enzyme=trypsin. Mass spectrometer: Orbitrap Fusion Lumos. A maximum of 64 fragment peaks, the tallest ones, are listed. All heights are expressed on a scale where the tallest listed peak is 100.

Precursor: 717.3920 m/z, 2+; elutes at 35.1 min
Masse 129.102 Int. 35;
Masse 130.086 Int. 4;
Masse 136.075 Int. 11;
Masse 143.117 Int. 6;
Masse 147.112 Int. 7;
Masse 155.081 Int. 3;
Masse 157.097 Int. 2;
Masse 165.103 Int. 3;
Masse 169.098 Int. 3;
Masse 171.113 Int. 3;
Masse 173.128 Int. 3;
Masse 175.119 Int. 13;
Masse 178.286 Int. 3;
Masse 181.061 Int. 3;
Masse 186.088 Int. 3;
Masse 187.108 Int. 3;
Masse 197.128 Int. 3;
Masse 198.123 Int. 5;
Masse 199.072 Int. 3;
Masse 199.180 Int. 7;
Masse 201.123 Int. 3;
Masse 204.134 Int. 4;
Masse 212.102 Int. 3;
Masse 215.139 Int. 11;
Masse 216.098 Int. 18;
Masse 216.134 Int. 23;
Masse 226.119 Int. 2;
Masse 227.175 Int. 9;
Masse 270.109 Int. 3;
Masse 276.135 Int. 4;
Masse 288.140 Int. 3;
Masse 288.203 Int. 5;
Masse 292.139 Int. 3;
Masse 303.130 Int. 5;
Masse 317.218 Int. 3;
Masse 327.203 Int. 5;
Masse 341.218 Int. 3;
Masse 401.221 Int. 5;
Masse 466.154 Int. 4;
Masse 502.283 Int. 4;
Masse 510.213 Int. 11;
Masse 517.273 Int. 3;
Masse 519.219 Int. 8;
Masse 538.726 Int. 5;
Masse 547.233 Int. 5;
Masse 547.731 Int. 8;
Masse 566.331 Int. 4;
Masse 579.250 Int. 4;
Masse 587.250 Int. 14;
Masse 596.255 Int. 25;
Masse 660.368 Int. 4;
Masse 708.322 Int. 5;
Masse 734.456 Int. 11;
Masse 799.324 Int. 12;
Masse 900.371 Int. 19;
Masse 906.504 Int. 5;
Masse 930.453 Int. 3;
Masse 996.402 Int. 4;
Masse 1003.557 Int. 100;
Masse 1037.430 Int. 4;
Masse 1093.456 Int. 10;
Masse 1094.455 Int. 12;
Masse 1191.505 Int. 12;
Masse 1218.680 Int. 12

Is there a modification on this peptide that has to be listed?
No, none to report.

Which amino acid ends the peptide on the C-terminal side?
Arginine (R).

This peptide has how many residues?
13 residues long.

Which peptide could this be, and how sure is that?
SQSKPGDFVLTVR (confident)

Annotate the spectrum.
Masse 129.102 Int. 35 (unassigned);
Masse 130.086 Int. 4 (unassigned);
Masse 136.075 Int. 11 (unassigned);
Masse 143.117 Int. 6 (unassigned);
Masse 147.112 Int. 7 (unassigned);
Masse 155.081 Int. 3 (unassigned);
Masse 157.097 Int. 2 (unassigned);
Masse 165.103 Int. 3 (unassigned);
Masse 169.098 Int. 3 (unassigned);
Masse 171.113 Int. 3 (unassigned);
Masse 173.128 Int. 3 (unassigned);
Masse 175.119 Int. 13 (y1);
Masse 178.286 Int. 3 (unassigned);
Masse 181.061 Int. 3 (unassigned);
Masse 186.088 Int. 3 (unassigned);
Masse 187.108 Int. 3 (unassigned);
Masse 197.128 Int. 3 (unassigned);
Masse 198.123 Int. 5 (unassigned);
Masse 199.072 Int. 3 (b2-NH3);
Masse 199.180 Int. 7 (unassigned);
Masse 201.123 Int. 3 (unassigned);
Masse 204.134 Int. 4 (unassigned);
Masse 212.102 Int. 3 (unassigned);
Masse 215.139 Int. 11 (unassigned);
Masse 216.098 Int. 18 (b2);
Masse 216.134 Int. 23 (unassigned);
Masse 226.119 Int. 2 (unassigned);
Masse 227.175 Int. 9 (unassigned);
Masse 270.109 Int. 3 (int. PGD);
Masse 276.135 Int. 4 (unassigned);
Masse 288.140 Int. 3 (unassigned);
Masse 288.203 Int. 5 (unassigned);
Masse 292.139 Int. 3 (unassigned);
Masse 303.130 Int. 5 (b3);
Masse 317.218 Int. 3 (unassigned);
Masse 327.203 Int. 5 (unassigned);
Masse 341.218 Int. 3 (unassigned);
Masse 401.221 Int. 5 (unassigned);
Masse 466.154 Int. 4 (unassigned);
Masse 502.283 Int. 4 (y9++);
Masse 510.213 Int. 11 (unassigned);
Masse 517.273 Int. 3 (unassigned);
Masse 519.219 Int. 8 (unassigned);
Masse 538.726 Int. 5 (unassigned);
Masse 547.233 Int. 5 (unassigned);
Masse 547.731 Int. 8 (unassigned);
Masse 566.331 Int. 4 (y10++);
Masse 579.250 Int. 4 (unassigned);
Masse 587.250 Int. 14 (unassigned);
Masse 596.255 Int. 25 (unassigned);
Masse 660.368 Int. 4 (unassigned);
Masse 708.322 Int. 5 (unassigned);
Masse 734.456 Int. 11 (y6);
Masse 799.324 Int. 12 (unassigned);
Masse 900.371 Int. 19 (unassigned);
Masse 906.504 Int. 5 (y8);
Masse 930.453 Int. 3 (unassigned);
Masse 996.402 Int. 4 (unassigned);
Masse 1003.557 Int. 100 (y9);
Masse 1037.430 Int. 4 (unassigned);
Masse 1093.456 Int. 10 (unassigned);
Masse 1094.455 Int. 12 (unassigned);
Masse 1191.505 Int. 12 (unassigned);
Masse 1218.680 Int. 12 (y11)

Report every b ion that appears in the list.
b2 and b3.